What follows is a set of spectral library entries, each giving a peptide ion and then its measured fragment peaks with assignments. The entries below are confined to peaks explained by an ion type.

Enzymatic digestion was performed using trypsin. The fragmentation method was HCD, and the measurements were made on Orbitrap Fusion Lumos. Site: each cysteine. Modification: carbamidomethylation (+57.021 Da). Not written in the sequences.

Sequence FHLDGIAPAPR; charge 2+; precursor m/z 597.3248
(86.10 538) imm(L/I)
(110.07 230) imm(H)
(120.08 393) imm(F)
(143.12 500) int GI-28
(171.11 128) int GI
(175.12 182) y1
(251.15 68) int HL
(257.14 200) a2
(285.14 999) b2
(398.22 282) b3
(440.26 122) y4
(511.30 177) y5
(513.25 79) b4
(523.79 290) y10^2
(681.41 252) y7
(683.35 66) b6
(796.43 450) y8
(909.52 661) y9
Conf.: 99%

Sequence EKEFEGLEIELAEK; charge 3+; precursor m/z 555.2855
(102.06 249) a1
(120.08 999) imm(F)
(129.10 675) y1-18
(130.09 191) y1-17
(147.11 394) y1
(240.14 142) b2-18
(258.15 188) b2
(276.16 189) y2
(347.19 194) y3
(460.28 243) y4
(589.32 484) y5
(702.31 175) b6-18
(702.41 459) y6
(720.32 128) b6
(813.44 161) y7-18
(831.45 432) y7
(962.46 128) b8
Conf.: 99%

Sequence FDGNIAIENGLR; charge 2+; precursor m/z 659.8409
(102.06 128) imm(E)
(120.08 999) imm(F)
(175.12 435) y1
(235.11 149) a2
(263.10 160) b2
(434.17 128) b4
(588.31 224) y5
(701.40 248) y6
(772.43 574) y7
Conf.: 99%

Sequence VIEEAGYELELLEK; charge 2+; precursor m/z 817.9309
(129.10 411) y1-18
(130.09 133) y1-17
(136.08 666) imm(Y)
(147.11 260) y1
(185.17 999) a2
(213.16 435) b2
(215.14 256) int IE-28
(243.13 282) int IE
(258.15 113) y2-18
(259.09 127) int EE
(276.16 82) y2
(330.13 91) int EEA
(342.20 164) b3
(389.24 112) y3
(502.33 158) y4
(744.45 99) y6
(873.49 154) y7
(1018.55 124) y8-18
(1036.56 99) y8
(1093.58 296) y9
(1164.62 251) y10
(1293.66 103) y11
(1422.70 155) y12
Conf.: 99%

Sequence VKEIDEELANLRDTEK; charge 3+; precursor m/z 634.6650
(129.10 999) y1-18
(130.09 56) y1-17
(147.11 106) y1
(211.14 73) b2-17
(228.17 195) b2
(357.21 110) b3
(377.20 68) y3
(601.65 258) y15^3
(601.98 310) y15^3 iso1
(628.66 33) precursor-18^3
(629.00 49) precursor-17^3
(659.34 92) y11^2
(716.85 192) y12^2
(773.39 261) y13^2
(825.39 50) b7-18
(828.91 139) y14-18^2
(837.92 801) y14^2
(875.46 58) y7
(901.96 72) y15^2
(902.46 91) y15^2 iso1
(946.50 69) y8
(1059.58 41) y9
Conf.: 99%